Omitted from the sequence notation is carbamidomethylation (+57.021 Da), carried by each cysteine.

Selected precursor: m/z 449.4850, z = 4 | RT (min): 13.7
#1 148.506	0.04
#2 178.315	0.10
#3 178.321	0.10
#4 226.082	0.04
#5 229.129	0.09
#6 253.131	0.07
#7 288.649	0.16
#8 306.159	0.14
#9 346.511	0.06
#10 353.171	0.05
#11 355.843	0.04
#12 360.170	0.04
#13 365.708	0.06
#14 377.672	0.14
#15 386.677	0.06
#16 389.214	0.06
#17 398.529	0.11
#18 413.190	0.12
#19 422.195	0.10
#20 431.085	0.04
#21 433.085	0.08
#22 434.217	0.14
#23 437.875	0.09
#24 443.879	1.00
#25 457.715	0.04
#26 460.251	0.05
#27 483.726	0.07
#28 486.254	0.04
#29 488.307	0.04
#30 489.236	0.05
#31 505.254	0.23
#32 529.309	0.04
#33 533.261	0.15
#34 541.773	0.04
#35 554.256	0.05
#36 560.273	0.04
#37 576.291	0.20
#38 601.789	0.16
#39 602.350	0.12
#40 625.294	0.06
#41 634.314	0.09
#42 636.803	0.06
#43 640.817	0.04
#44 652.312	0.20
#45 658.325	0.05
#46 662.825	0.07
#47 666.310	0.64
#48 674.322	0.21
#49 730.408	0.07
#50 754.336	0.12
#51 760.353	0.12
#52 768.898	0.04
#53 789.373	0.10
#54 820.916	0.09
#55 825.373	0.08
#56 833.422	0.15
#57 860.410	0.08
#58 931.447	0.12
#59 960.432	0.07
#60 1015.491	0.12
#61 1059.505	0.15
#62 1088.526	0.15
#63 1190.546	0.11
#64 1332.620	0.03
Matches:
1. HTKPNPM[Oxidation]SGVQGGIVEK	0.99
Modified residues: oxidation on M7; Molecular formula: C76H127N23O25S; Precursor mass error: +0.8 ppm; Bond coverage: 8 of 16; Neutral mass: 1793.911 Da; Stretches of unproven order: H1-P4, N5-G9, I14-V15
Assigned peaks:
  355.843 b10 3+
  365.708 y7 2+
  398.529 b11 3+
  483.726 b9 2+
  488.307 y4
  529.309 z5
  533.261 b10 2+
  541.773 c10 2+
  602.350 y6
  634.314 c12 2+
  658.325 z13 2+
  662.825 c13 2+
  730.408 y7
  768.898 c15 2+
  820.916 y16-NH3 2+
  833.422 c16 2+

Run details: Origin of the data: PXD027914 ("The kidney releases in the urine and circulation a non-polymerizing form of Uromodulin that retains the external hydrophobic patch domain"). Conditions of this sample: organism: Homo sapiens; method: Orbitrap Fusion Lumos, trypsin digest, EThcD. Protease for the digest: trypsin. Note that fragmentation was by EThcD.